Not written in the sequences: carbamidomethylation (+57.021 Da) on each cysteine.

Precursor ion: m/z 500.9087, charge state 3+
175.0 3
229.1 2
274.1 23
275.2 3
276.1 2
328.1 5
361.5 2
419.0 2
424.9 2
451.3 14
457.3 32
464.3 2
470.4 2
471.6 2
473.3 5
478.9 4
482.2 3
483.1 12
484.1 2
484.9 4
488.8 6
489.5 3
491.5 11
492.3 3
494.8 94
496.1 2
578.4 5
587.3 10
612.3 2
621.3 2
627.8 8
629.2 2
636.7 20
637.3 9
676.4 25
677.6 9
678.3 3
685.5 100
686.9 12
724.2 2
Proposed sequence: MPVYCKYQFHK
Match confidence: 99%
PTMs: only the fixed ones
Theoretical neutral mass: 1499.7054 Da
Precursor mass error: -0.7 ppm
Matched intensity: 59%
Cleavages seen: 3 of 10
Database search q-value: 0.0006
Peak assignments:
328.1  b3
457.3  y10(3+)
473.3  b4-H2O
494.8  precursor-H2O(3+)
587.3  y8(2+)
636.7  y9(2+)
685.5  y10(2+)

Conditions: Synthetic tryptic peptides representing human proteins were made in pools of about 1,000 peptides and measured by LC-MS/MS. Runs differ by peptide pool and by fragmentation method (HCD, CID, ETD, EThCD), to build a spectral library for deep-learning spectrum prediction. Sample details: run type: standard; material: synthetic tryptic peptide pool. The spectra come from Orbitrap Fusion ETD, and fragmentation was by CID. Low-resolution MS/MS; allow 0.5 m/z on fragment masses. Origin: chemical peptide synthesis.